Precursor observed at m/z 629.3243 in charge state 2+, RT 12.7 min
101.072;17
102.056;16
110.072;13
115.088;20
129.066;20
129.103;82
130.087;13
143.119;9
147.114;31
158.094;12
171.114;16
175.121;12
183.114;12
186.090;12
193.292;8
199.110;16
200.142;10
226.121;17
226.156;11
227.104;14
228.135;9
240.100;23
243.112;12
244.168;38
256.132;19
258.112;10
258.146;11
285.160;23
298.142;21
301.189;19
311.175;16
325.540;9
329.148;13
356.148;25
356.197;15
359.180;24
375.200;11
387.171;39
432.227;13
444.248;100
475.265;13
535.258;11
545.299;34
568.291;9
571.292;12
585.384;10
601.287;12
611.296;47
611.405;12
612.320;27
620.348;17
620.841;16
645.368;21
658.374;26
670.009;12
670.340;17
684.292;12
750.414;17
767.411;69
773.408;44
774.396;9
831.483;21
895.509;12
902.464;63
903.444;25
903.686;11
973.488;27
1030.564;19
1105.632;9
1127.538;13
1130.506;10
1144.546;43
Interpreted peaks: 102.056 = imm(E); 129.103 = y1-H2O; 130.087 = y1-NH3; 143.119 = a2; 147.114 = y1; 171.114 = b2; 243.112 = internal GNA; 258.146 = y2-H2O; 285.160 = b3; 298.142 = internal PAE; 356.197 = b4; 444.248 = y4; 535.258 = y10-H2O²⁺; 545.299 = y5; 658.374 = y6; 773.408 = y7; 902.464 = y8; 973.488 = y9; 1127.538 = y11-NH3; 1144.546 = y11
Candidates, best first:
1. IGNAEDLTPAEK, probability 99%
Elemental formula: C53H88N14O21
Calculated monoisotopic mass: 1256.6248 Da
Precursor mass error: +7.3 ppm
Matched intensity: 40%
Backbone bonds with an ion: 9 of 11
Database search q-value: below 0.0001
Protein: 2Fe-2S ferredoxin-type iron-sulfur binding domain protein (DEACI_1433, A0A8S0X4H8)
Protein's organism: Acididesulfobacillus acetoxydans
Precursor neutral mass: 1256.634 Da
Stretches of unproven order: P9-E11
Looks chimeric with: EQAPEEPQNLSTNRDEAEPLKPVHTGEK, charge 5, m/z 629.51; its peaks: 258.112 = b2; 329.148 = b3; 684.292 = b6; 767.411 = y7; 895.509 = y8

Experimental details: Sample organism: Acididesulfobacillus acetoxydans. Recorded for this sample: strain: DSM 29876; material: cells; medium: anoxic basal medium with glycerol and yeast extract; time: mid-exponential phase; treatment: nitrate as electron acceptor (20 mM nitrate). The sample was digested using trypsin. Spectra were recorded on Orbitrap Exploris 480 using HCD fragmentation.